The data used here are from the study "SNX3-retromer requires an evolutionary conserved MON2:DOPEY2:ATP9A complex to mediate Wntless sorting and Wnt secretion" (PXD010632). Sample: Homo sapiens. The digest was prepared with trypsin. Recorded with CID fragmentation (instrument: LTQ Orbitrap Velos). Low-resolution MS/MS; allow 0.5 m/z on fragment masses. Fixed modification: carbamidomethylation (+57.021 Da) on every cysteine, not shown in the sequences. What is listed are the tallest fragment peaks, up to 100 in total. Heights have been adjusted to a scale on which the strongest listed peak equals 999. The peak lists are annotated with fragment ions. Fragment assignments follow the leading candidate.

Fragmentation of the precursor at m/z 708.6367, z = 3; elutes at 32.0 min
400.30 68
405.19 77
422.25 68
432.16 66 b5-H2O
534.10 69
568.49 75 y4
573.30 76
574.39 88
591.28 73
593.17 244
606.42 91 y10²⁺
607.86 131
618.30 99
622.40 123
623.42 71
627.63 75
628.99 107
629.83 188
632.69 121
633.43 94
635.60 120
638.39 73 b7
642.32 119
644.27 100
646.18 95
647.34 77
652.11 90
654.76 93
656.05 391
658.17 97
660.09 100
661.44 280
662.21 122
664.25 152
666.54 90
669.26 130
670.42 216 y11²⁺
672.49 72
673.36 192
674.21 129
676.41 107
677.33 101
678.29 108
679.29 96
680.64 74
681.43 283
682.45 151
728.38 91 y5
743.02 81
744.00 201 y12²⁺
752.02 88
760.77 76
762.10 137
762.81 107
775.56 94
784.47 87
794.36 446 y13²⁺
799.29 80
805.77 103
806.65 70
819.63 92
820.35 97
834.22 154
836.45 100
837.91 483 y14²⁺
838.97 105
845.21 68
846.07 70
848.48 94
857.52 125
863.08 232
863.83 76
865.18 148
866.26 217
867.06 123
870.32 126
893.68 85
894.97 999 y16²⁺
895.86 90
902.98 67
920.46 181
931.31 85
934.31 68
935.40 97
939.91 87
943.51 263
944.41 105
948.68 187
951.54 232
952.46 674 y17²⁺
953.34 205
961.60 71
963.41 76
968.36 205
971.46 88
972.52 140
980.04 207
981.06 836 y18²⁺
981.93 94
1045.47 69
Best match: YGDGGSTFQSTTGHCVHM[Oxidation]R[Label:13C(6)15N(4)] [99%]
Theoretical neutral mass: 2122.8824 Da
Error: +2.7 ppm
Backbone bonds with an ion: 10 of 18
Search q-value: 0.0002
Source protein: Heterogeneous nuclear ribonucleoprotein H (HNRNPH1, P31943)
Position in protein: 276-294
Precursor neutral mass: 2122.888 Da